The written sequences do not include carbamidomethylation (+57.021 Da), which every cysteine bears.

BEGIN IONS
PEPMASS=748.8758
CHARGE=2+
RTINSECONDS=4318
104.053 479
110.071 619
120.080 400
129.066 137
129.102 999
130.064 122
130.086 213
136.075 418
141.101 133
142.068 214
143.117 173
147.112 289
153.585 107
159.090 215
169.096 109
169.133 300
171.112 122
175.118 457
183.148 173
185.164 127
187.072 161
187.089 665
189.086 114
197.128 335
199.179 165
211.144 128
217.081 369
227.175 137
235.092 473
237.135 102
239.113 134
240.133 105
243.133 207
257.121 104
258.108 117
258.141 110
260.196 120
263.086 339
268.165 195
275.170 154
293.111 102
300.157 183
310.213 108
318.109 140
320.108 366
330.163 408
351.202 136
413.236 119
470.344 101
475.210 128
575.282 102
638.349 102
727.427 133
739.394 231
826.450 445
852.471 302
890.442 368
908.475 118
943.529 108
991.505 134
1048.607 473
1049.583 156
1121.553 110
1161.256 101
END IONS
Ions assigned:
147.112  y1 +K
351.202  y3 +GF
638.349  y6 +SSI
739.394  y7 +T
852.471  y8 +I
1048.607  y10 +PV
263.086  b2 +MM
320.108  b3 +G
129.102  y1-H2O
130.086  y1-NH3
235.092  a2
240.133  int. SIG-H2O
258.141  int. SIG
310.213  int. PVI
318.109  int. MGE
104.053  M immonium
120.080  F immonium
What it could be: {"MMGEPVITSSIGFK": "99%"}
Formula: C66H109N15O20S2 | Calculated mass: 1495.7415 Da | Error: -3.0 ppm | Intensity explained: 36% | Bonds covered: 8 of 13 | Protein match: asparagine synthase (glutamine-hydrolyzing) (NITMOv2_3394, A0A0K2GFQ5) | Precursor neutral mass: 1495.737 Da | Order not fixed by the main ion series: P5-V6, S9-I11, G12-F13

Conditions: This sample is of Nitrospira moscoviensis origin. The sample: run type: fraction series; strain: M-1; genome: NZ_CP011801.1; material: cells; medium: NOB mineral salts medium with nitrite; setting: membrane bioreactor, steady state; extract: soluble protein fraction, high pH reversed-phase fractionated; fraction: high pH fraction 6. enzyme=trypsin. Note that the instrument was Q Exactive.